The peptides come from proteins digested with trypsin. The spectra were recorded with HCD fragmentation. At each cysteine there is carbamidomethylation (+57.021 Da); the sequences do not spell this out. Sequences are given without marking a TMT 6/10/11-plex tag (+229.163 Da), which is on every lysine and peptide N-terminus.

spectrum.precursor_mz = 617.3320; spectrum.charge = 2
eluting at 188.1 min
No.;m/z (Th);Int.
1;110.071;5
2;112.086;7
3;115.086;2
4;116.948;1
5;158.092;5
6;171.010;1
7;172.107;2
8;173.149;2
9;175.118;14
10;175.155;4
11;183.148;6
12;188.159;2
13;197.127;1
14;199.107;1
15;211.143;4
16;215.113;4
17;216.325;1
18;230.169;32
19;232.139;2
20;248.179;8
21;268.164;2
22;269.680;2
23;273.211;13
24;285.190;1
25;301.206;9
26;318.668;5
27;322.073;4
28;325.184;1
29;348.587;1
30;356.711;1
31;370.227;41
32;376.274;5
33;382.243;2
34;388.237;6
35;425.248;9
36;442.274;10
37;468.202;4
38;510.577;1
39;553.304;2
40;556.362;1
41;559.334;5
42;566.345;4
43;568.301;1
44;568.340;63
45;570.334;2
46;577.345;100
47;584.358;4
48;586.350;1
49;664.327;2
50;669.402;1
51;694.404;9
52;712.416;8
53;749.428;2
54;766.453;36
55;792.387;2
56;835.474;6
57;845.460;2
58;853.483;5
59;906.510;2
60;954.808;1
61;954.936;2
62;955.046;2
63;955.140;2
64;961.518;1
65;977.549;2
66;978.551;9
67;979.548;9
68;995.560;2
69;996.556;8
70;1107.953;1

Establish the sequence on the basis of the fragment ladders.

Precursor at m/z 617.3320 and 2+, hence neutral mass 1232.649 Da.

y ions read from the C-terminal end; the starting point is water plus a proton (19.018):
y1 175.118: +156.100 = R
y2 232.139: +57.021 = G
y4 442.274: +210.135 = a gap consistent with L/I + P
y5 570.334: +128.060 = Q
y6 669.402: +99.068 = V
y7 766.453: +97.051 = P
Whole peptide (MH+) minus the last y ion: 467.20 = a gap, left open

b series | from N-terminus | start H+ (1.007):
b1 301.206: +300.199 = A with the terminal +229.16
b2 468.202: +166.996 = S(+79.97)
b4 664.327: +196.125 = a gap consistent with P + V
b5 792.387: +128.060 = Q

Sequence with mass gaps: AS(ph)PVQ{210.135}GR.

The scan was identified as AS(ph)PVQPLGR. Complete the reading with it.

Gap 210.135 -> PL (210.137)
Calculated mass 1232.648 Da; observed 1232.649 Da.

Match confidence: 99%
Matched peaks:
112.086 → imm. R-NH3
158.092 → y1-NH3
175.118 → y1
183.148 → internal-PL-CO
197.127 → internal-PV
211.143 → internal-PL
215.113 → y2-NH3
230.169 → cleaved tag
232.139 → y2
268.164 → internal-PLG
273.211 → a1
301.206 → b1
325.184 → internal-PVQ
370.227 → b2-H3PO4
425.248 → y4-NH3
442.274 → y4
468.202 → b2
553.304 → y5-NH3
566.345 → b4-H3PO4
568.340 → p-H3PO4^2+
570.334 → y5
664.327 → b4
669.402 → y6
694.404 → b5-H3PO4
749.428 → y7-NH3
766.453 → y7
792.387 → b5
835.474 → y8-H3PO4